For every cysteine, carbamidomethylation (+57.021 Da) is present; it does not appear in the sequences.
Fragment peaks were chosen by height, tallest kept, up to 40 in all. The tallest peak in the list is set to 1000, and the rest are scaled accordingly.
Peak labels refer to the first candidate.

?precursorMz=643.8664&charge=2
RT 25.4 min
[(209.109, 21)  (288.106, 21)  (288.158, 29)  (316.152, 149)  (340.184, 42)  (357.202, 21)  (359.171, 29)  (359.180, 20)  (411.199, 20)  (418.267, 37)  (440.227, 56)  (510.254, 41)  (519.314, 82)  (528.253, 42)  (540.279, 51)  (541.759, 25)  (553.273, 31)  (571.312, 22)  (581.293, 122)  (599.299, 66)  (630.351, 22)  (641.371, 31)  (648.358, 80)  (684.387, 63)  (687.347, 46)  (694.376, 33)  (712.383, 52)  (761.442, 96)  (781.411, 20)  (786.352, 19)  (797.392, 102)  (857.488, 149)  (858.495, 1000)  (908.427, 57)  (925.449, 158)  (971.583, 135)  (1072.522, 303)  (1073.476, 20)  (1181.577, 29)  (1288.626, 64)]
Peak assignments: 288.16 = a(3) | 316.15 = b(3) | 418.27 = y(4) | 519.31 = y(5) | 630.35 = y(6)-H2O | 648.36 = y(6) | 761.44 = y(7) | 858.50 = y(8) | 971.58 = y(9)
ID: SDILPLETSALK [firm]
Formula: C57H99N13O20; Calculated monoisotopic mass: 1285.7129 Da; Precursor error: +4.1 ppm; Bond coverage: 6 of 11; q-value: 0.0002; Observed mass: 1285.718 Da; Stretches of unproven order: S1-I3, S9-K12

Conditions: For digestion, trypsin was used. Note that the instrument was timsTOF Pro.